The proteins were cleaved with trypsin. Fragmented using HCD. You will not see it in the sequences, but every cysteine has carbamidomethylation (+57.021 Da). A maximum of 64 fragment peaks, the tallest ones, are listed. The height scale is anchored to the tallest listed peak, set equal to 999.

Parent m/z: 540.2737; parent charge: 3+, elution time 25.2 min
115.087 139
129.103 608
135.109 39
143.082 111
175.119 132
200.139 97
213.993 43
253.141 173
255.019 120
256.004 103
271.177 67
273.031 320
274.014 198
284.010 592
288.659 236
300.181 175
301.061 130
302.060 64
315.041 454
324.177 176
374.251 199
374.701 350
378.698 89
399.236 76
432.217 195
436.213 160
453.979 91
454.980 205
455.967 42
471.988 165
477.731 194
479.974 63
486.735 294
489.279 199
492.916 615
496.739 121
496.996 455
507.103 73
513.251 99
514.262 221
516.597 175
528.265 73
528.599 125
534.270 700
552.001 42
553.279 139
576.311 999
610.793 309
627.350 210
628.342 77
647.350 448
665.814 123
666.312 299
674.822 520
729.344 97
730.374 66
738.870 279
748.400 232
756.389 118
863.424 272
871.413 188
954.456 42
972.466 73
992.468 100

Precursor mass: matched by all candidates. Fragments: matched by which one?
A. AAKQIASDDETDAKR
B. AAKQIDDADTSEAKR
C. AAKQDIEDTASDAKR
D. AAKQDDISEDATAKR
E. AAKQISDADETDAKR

It's C: AAKQDIEDTASDAKR. Tally of matched b and y ions: 9 for A, 11 for B, 28 for C, 10 for D and 10 for E.

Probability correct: 99%
Ion assignments:
| m/z | ion |
|---|---|
| 576.311 | y5 |
| 534.270 | parent-18^3+ |
| 492.916 | y13^3+ |
| 674.822 | y12^2+ |
| 647.350 | y6 |
| 374.701 | y7^2+ |
| 610.793 | y11^2+ |
| 666.312 | y12-17^2+ |
| 486.735 | b9^2+ |
| 738.870 | y13^2+ |
| 863.424 | y8 |
| 288.659 | y5^2+ |
| 748.400 | y7 |
| 514.262 | b5 |
| 627.350 | b6 |
| 489.279 | y4 |
| 374.251 | y3 |
| 432.217 | y8^2+ |
| 477.731 | b9-18^2+ |
| 871.413 | b8 |
| 324.177 | y6^2+ |
| 516.597 | y14^3+ |
| 436.213 | b8^2+ |
| 553.279 | y10^2+ |
| 115.087 | a2 |
| 175.119 | y1 |
| 665.814 | y12-18^2+ |
| 496.739 | y9^2+ |
| 756.389 | b7 |
| 143.082 | b2 |
| 992.468 | y9 |
| 513.251 | b10-18^2+ |
| 200.139 | int. AK |
| 378.698 | b7^2+ |
| 399.236 | b4 |
| 972.466 | b9 |
| 271.177 | b3 |
| 954.456 | b9-18 |